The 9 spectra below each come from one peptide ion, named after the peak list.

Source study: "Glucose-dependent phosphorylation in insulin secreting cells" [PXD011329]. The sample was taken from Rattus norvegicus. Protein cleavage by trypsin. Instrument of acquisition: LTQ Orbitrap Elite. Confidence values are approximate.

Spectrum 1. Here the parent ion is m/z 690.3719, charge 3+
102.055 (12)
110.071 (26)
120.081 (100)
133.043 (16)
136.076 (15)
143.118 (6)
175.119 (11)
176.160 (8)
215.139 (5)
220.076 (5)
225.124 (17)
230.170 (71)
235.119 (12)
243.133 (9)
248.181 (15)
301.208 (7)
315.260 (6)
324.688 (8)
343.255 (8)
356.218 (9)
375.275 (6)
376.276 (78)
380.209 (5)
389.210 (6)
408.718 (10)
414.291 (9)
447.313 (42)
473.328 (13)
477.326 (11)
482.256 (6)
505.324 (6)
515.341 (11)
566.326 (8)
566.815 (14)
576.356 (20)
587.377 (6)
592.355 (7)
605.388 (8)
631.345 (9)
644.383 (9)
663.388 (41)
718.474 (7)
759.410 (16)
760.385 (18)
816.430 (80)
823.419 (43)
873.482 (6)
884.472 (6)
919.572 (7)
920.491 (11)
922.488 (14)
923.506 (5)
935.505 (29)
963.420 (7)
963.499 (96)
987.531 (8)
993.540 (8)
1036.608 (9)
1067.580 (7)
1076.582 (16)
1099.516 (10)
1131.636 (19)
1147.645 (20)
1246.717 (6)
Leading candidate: (tmt)-ALTEDGFLAVC(cam)SEAK(tmt)
Match confidence: confident, 99%
Bonds covered: 14 of 14
Labelled peaks:
  120.08 imm(F)
  963.50 b7
  816.43 b6
  376.28 y1
  230.17 cleaved tag
  823.42 y5
  447.31 y2
  663.39 y4
  935.51 a7
  576.36 y3
  1076.58 b8
  133.04 imm(C(cam))
  759.41 b5
  922.49 y6
  102.06 imm(E)
  515.34 b3
  644.38 b4
  414.29 b2
  301.21 b1
  215.14 internal LT

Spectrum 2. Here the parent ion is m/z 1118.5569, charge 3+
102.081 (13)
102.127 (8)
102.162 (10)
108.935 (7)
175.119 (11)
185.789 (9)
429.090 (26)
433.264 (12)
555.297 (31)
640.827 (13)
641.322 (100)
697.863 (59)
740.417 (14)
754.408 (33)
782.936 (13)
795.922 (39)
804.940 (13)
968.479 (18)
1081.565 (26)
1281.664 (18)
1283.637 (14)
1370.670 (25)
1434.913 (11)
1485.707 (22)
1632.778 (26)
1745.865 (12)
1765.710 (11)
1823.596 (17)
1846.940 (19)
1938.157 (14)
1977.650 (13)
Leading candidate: (tmt)-YK(tmt)DEDGDLITIFDSSDLSFAIQC(cam)SR
Match confidence: fairly confident, 90%
Bonds covered: 9 of 24
Labelled peaks:
  641.32 b7²⁺
  697.86 b8²⁺
  795.92 b10-H2O²⁺
  754.41 b9²⁺
  555.30 b5²⁺
  1081.57 y9
  968.48 y8
  804.94 b10²⁺
  433.26 b3²⁺
  175.12 y1

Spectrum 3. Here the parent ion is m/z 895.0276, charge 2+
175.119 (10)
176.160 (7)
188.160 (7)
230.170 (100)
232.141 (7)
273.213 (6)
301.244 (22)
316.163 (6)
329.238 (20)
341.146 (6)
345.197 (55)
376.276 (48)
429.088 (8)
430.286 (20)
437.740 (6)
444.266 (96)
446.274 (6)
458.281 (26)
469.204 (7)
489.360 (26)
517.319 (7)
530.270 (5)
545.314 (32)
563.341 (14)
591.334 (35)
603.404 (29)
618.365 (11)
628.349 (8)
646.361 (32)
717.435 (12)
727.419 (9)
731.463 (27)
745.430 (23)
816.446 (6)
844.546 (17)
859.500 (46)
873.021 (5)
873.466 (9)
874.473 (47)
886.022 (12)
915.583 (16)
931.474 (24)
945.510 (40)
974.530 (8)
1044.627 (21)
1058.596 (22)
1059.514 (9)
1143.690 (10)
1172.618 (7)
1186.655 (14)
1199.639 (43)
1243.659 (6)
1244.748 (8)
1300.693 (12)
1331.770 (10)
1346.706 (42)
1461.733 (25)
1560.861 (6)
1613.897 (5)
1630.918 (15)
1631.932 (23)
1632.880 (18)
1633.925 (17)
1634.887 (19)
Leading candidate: (tmt)-DLSTVEALQNLK(tmt)
Match confidence: confident, 99%
Bonds covered: 11 of 11
Labelled peaks:
  230.17 cleaved tag
  345.20 b1
  376.28 y1
  874.47 b6
  945.51 b7
  646.36 b4
  545.31 b3
  603.40 y3
  731.46 y4
  458.28 b2
  489.36 y2
  745.43 b5
  1058.60 b8
  1044.63 y7
  430.29 a2
  844.55 y5
  915.58 y6
  1186.66 b9
  563.34 y8-H2O²⁺
  717.44 a5
  886.02 precursor-H2O²⁺
  1300.69 b10
  618.37 a4
  1331.77 y10
  1143.69 y8
  727.42 b5-H2O
  1244.75 y9
  628.35 b4-H2O
  517.32 a3

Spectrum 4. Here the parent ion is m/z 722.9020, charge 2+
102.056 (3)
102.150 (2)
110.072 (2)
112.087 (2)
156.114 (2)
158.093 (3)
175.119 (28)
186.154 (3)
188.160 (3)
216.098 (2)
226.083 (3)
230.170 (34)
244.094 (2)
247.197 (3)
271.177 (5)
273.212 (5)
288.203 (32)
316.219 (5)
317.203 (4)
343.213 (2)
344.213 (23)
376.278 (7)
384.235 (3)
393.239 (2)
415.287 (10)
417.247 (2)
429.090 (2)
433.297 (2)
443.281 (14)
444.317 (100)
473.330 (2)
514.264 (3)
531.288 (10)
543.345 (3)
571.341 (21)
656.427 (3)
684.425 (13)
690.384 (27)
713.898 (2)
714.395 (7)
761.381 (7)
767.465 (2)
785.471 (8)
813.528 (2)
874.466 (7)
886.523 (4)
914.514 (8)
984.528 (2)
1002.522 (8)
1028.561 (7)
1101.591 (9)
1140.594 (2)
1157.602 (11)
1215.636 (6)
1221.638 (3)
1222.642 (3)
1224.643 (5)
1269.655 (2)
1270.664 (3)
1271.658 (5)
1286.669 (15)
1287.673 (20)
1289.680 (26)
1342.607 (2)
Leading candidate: (tmt)-NVQLTENEIR
Match confidence: confident, 99%
Bonds covered: 9 of 9
Labelled peaks:
  230.17 cleaved tag
  288.20 y2
  175.12 y1
  344.21 b1
  571.34 b3
  443.28 b2
  684.43 b4
  1157.60 b8
  415.29 a2
  531.29 y4
  1101.59 y9
  1002.52 y8
  914.51 b6
  785.47 b5
  714.40 precursor-NH3²⁺
  761.38 y6
  874.47 y7
  1028.56 b7
  271.18 y2-NH3
  316.22 a1
  886.52 a6
  102.06 imm(E)
  158.09 y1-NH3
  543.35 a3
  514.26 y4-NH3
  656.43 a4
  226.08 internal EN-H2O
  216.10 internal EN-CO
  244.09 internal EN
  417.25 y3
  767.47 b5-H2O
  112.09 imm(R-NH3)
  713.90 precursor-H2O²⁺

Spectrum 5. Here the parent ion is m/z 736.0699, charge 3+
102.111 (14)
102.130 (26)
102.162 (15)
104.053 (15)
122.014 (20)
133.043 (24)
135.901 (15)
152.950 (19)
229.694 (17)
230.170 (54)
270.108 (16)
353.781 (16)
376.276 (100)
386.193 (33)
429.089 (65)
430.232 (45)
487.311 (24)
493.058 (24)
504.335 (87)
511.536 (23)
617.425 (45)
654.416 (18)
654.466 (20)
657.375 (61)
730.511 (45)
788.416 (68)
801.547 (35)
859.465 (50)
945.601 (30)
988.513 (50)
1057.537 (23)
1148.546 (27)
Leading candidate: (tmt)-QVAEMAEC(cam)IGSALIQK(tmt)
Match confidence: confident, 99%
Bonds covered: 11 of 15
Labelled peaks:
  376.28 y1
  504.34 y2
  788.42 b5
  657.38 b4
  230.17 cleaved tag
  859.47 b6
  988.51 b7
  617.43 y3
  730.51 y4
  801.55 y5
  945.60 y7
  1148.55 b8
  487.31 y2-NH3
  133.04 imm(C(cam))
  104.05 imm(M)

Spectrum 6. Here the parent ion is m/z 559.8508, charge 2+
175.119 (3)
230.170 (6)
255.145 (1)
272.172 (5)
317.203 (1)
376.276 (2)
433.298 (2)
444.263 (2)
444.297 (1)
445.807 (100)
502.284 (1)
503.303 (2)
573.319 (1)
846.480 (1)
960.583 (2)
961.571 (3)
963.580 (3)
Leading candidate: (tmt)-SGQALGK(tmt)
Match confidence: fairly confident, 90%
Bonds covered: 5 of 6
Labelled peaks:
  230.17 cleaved tag
  376.28 y1
  433.30 y2
  573.32 b4
  502.28 b3
  317.20 b1

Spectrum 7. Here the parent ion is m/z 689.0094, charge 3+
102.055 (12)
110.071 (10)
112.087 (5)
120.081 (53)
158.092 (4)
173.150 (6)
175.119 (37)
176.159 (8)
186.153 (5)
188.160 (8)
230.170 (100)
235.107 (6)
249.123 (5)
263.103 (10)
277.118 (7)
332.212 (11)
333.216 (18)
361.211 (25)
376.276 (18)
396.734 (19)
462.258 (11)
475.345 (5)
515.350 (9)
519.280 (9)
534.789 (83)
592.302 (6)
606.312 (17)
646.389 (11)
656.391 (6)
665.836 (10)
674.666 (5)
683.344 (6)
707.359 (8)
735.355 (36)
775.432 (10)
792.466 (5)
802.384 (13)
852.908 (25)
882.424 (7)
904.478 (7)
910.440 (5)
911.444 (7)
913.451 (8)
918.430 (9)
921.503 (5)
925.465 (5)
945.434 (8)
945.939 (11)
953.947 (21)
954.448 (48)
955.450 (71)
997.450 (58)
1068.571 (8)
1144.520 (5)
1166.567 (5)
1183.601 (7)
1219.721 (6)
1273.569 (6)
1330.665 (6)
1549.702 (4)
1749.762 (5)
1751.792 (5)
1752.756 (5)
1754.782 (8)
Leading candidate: (tmt)-MTGSEFDFEEMK(tmt)R
Match confidence: confident, 99%
Bonds covered: 11 of 12
Labelled peaks:
  230.17 cleaved tag
  534.79 y6²⁺
  997.45 b7
  120.08 imm(F)
  175.12 y1
  735.36 b5
  361.21 b1
  852.91 y12²⁺
  396.73 y4²⁺
  333.22 a1
  606.31 b4
  802.38 y11²⁺
  102.06 imm(E)
  332.21 y3²⁺
  462.26 b2
  646.39 y3-NH3
  775.43 y4-NH3
  263.10 internal FD
  665.84 y8²⁺
  519.28 b3
  515.35 y2-NH3
  707.36 a5
  1068.57 y6
  882.42 b6
  904.48 y5-NH3
  1183.60 y7
  277.12 internal EF
  1330.67 y8
  1273.57 b9
  235.11 internal FD-CO
  592.30 y7²⁺
  112.09 imm(R-NH3)
  921.50 y5
  792.47 y4
  1144.52 b8
  1166.57 y7-NH3
  249.12 internal EF-CO
  158.09 y1-NH3

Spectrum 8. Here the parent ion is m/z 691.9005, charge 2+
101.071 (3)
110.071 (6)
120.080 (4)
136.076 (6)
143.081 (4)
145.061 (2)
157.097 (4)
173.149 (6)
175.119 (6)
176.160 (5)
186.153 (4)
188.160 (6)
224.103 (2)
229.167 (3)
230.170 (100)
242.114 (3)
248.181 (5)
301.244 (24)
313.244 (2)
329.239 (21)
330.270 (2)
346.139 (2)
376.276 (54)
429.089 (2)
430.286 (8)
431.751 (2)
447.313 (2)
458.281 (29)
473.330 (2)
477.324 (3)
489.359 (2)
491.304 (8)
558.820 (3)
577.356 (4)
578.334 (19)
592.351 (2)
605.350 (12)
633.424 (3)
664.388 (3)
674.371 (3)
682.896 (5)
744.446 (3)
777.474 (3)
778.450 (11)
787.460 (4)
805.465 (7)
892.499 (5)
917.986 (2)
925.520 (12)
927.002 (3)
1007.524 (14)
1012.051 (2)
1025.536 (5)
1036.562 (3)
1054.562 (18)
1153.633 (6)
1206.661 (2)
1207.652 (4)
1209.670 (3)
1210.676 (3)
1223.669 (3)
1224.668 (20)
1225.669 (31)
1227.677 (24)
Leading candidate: (tmt)-VEFSISDK(tmt)
Match confidence: confident, 99%
Bonds covered: 6 of 7
Labelled peaks:
  230.17 cleaved tag
  376.28 y1
  458.28 b2
  301.24 a1
  329.24 b1
  578.33 y3
  1054.56 y7
  1007.52 b7
  925.52 y6
  605.35 b3
  778.45 y5
  430.29 a2
  491.30 y2
  805.47 b5
  892.50 b6
  682.90 precursor-H2O²⁺
  577.36 a3
  120.08 imm(F)
  787.46 b5-H2O
  777.47 a5
  674.37 b4-H2O

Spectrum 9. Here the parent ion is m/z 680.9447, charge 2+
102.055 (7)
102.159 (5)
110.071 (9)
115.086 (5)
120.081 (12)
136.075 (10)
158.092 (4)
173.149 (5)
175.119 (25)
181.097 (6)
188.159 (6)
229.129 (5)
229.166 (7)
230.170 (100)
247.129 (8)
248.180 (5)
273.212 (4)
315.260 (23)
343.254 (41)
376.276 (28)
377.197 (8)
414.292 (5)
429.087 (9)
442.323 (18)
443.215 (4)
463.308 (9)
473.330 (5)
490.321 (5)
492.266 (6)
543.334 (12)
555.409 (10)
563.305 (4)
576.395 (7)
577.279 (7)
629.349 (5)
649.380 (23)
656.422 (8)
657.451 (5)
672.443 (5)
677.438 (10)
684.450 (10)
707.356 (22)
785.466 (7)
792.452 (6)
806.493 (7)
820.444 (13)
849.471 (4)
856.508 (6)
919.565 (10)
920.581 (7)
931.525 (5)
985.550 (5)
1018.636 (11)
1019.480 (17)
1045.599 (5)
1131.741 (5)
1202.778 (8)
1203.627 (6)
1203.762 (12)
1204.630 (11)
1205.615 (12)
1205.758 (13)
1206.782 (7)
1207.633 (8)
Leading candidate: (tmt)-LVLETLSK(tmt)
Match confidence: fairly confident, 90%
Competing matches: (tmt)-LVIETISK(tmt) (doubtful, 10%)
I/L variants: identical fragment masses.
Bonds covered: 7 of 7
Labelled peaks for the leading candidate:
  230.17 cleaved tag
  343.25 b1
  376.28 y1
  315.26 a1
  442.32 b2
  1018.64 y7
  919.57 y6
  684.45 b4
  677.44 y4
  555.41 b3
  463.31 y2
  102.06 imm(E)
  576.40 y3